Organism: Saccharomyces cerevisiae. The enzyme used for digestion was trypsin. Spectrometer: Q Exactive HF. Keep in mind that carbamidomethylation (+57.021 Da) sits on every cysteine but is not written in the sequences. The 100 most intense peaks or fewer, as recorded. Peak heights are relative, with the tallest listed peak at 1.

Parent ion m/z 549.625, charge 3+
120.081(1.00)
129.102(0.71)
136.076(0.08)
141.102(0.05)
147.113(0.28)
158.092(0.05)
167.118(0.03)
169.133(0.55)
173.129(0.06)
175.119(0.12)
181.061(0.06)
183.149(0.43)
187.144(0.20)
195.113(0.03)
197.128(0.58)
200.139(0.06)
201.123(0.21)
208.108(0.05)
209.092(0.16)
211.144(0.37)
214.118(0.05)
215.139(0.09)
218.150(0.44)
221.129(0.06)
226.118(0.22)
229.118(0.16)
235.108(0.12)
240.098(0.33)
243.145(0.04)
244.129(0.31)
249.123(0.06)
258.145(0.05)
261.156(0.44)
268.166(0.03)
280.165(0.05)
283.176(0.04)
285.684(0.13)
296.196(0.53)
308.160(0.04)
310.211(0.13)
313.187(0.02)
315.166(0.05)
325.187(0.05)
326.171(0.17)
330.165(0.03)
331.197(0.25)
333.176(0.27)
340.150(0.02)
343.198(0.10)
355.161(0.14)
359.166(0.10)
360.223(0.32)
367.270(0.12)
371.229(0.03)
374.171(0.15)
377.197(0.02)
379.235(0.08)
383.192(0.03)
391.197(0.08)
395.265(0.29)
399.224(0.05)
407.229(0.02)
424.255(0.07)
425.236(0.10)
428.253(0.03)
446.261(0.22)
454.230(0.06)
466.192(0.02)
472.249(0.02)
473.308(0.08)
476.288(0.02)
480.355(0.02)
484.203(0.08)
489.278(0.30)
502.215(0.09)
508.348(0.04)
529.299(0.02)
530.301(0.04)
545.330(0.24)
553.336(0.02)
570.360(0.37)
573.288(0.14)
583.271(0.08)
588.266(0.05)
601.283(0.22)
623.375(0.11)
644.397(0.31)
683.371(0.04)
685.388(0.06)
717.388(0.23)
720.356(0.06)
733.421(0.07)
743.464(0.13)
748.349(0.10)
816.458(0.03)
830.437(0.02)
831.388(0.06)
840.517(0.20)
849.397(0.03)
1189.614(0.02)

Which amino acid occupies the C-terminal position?
K, that is, lysine.

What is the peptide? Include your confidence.
KDEEVFTLDPIVNK, probability 99%

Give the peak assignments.
147.113	y1 +K
261.156	y2 +N
360.223	y3 +V
473.308	y4 +I
570.360	y5 +P
285.684	y5 2+
685.388	y6 +D
343.198	y6 2+
244.129	b2 +KD
502.215	b4 +EE
601.283	b5 +V
748.349	b6 +F
849.397	b7 +T
129.102	y1-H2O
243.145	y2-H2O
553.336	y5-NH3
226.118	b2-H2O
355.161	b3-H2O
484.203	b4-H2O
583.271	b5-H2O
831.388	b7-H2O
573.288	a5
720.356	a6
310.211	int PIV
326.171	int LDP
330.165	int TLD
424.255	int PIVN
425.236	int DPIV
120.081	imm F

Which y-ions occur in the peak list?
y1, y2, y3, y4, y5 and y6.